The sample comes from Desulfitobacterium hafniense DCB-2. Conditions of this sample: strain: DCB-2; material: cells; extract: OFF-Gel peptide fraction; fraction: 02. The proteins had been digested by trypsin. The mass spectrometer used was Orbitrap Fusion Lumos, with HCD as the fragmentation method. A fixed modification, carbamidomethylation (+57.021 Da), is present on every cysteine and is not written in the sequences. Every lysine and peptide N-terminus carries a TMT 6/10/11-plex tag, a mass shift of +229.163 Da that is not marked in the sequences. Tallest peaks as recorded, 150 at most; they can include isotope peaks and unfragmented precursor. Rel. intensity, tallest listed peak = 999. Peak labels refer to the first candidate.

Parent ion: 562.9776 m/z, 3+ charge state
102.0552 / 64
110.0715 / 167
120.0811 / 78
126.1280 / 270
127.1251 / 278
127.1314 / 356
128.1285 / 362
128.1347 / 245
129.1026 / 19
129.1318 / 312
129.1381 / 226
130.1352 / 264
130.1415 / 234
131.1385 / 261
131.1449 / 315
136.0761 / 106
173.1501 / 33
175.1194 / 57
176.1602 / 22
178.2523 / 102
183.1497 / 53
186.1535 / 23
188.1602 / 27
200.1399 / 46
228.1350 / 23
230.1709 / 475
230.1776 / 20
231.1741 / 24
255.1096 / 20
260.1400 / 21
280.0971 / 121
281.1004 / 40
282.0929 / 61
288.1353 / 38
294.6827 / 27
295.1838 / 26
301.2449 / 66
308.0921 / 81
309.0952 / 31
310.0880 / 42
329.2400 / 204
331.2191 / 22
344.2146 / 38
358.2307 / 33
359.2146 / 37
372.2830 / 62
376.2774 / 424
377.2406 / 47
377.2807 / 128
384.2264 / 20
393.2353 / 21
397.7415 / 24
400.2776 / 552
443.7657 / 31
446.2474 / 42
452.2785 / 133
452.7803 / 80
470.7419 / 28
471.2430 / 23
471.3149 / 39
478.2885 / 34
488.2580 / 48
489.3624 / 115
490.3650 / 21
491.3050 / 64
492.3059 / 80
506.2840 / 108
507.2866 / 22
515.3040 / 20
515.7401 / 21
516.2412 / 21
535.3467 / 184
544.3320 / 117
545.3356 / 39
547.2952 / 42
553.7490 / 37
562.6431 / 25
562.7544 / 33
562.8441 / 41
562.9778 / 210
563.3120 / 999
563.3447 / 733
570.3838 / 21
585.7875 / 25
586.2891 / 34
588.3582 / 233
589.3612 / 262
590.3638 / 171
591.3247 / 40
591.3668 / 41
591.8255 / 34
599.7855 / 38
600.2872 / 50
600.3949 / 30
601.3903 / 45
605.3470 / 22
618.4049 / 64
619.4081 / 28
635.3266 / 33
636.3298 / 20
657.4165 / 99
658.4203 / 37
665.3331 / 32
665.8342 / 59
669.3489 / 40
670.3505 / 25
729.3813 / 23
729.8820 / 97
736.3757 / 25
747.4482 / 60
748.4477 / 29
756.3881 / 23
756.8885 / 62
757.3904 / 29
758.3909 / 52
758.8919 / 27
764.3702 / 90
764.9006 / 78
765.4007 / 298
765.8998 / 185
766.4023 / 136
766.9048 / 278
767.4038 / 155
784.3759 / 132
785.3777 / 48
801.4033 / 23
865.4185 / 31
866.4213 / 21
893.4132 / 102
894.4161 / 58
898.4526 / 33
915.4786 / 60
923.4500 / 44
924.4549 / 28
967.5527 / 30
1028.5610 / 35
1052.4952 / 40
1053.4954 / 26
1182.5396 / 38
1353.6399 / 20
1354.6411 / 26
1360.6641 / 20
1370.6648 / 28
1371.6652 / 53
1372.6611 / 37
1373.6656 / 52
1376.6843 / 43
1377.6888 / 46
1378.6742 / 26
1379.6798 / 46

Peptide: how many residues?
9 residues in total.

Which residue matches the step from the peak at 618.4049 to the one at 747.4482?
Gap of 129.0433 observed, consistent with residue mass 129.0426 for glutamate (E).

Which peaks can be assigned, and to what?
imm E at 102.0552, imm F at 120.0811, reporter ion at 126.1280, reporter ion at 127.1251, reporter ion at 127.1314, reporter ion at 128.1285, reporter ion at 128.1347, reporter ion at 129.1318, reporter ion at 129.1381, reporter ion at 130.1352, reporter ion at 130.1415, reporter ion at 131.1385, reporter ion at 131.1449, imm Y at 136.0761, intact tag at 230.1709, intact tag isotope at 231.1741, y1 at 376.2774, b1 at 377.2406, y1 isotope at 377.2807, y5-NH3²⁺ at 443.7657, y5²⁺ at 452.2785, y5²⁺ isotope at 452.7803, b5²⁺ at 470.7419, b5²⁺ isotope at 471.2430, a2 at 478.2885, y2 at 489.3624, y2 isotope at 490.3650, b2 at 506.2840, b2 isotope at 507.2866, parent³⁺ at 562.9778, y7²⁺ at 591.3247, y7²⁺ isotope at 591.8255, b7²⁺ at 599.7855, b7²⁺ isotope at 600.2872, y3-H2O at 600.3949, y3 at 618.4049, y3 isotope at 619.4081, b3 at 669.3489, b3 isotope at 670.3505, y4 at 747.4482, y4 isotope at 748.4477, b4 at 784.3759, b4 isotope at 785.3777, b5-NH3 at 923.4500, b5-NH3 isotope at 924.4549, b6-NH3 at 1052.4952, b6-NH3 isotope at 1053.4954

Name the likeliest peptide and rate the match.
FEYDREEIK (firm)

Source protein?
CRISPR-associated HD domain protein (Dhaf_2186, B8FSK9), residues 154 to 162.

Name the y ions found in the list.
y1, y2, y3, y4, y5 and y7.